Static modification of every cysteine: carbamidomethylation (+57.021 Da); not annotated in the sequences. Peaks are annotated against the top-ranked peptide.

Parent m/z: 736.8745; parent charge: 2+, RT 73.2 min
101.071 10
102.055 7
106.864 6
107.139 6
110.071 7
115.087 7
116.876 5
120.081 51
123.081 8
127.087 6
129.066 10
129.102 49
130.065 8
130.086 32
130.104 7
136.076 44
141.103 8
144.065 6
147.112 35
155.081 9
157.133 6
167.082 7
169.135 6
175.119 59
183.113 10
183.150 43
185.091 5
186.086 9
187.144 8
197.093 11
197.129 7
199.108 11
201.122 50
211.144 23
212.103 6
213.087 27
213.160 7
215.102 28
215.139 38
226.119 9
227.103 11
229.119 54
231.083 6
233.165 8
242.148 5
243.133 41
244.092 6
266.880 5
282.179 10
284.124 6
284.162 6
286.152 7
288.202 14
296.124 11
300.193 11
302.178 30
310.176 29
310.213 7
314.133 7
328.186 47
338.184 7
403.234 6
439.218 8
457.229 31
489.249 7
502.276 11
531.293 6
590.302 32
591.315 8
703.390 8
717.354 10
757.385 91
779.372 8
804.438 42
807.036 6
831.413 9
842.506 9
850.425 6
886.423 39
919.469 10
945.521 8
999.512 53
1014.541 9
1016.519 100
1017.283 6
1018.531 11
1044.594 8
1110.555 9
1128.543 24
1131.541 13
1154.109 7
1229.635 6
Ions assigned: {"y1+ +R": 175.119, "y4+ +TWQ": 590.302, "y5+ +I": 703.390, "y6+ +T": 804.438, "y7+ +D": 919.469, "y8+ +P": 1016.519, "y9+ +D": 1131.541, "b2+ +LD": 229.119, "b4+ +ID": 457.229, "y2-NH3+": 286.152, "b4-H2O+": 439.218, "a2+": 201.122, "int PDT-H2O": 296.124, "int PDT": 314.133, "imm. Q": 101.071}
Potential peptides:
  LDIDPDTITWQR [near certain]
Calculated monoisotopic mass: 1471.7307 Da
Precursor mass error: +2.5 ppm
Explained intensity: 27%
Backbone bonds with an ion: 8 of 11
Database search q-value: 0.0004
Organism: Phaeodactylum tricornutum
Residues whose order the peaks leave open: L1-D2, T9-Q11

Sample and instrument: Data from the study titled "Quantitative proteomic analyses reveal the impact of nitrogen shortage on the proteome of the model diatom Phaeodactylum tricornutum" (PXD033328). Species: Phaeodactylum tricornutum. The sample: strain: Pt1 CCMP2561; material: cells; time: 7 days. The enzyme used for digestion was trypsin. Instrument: Q Exactive HF (fragmentation by HCD).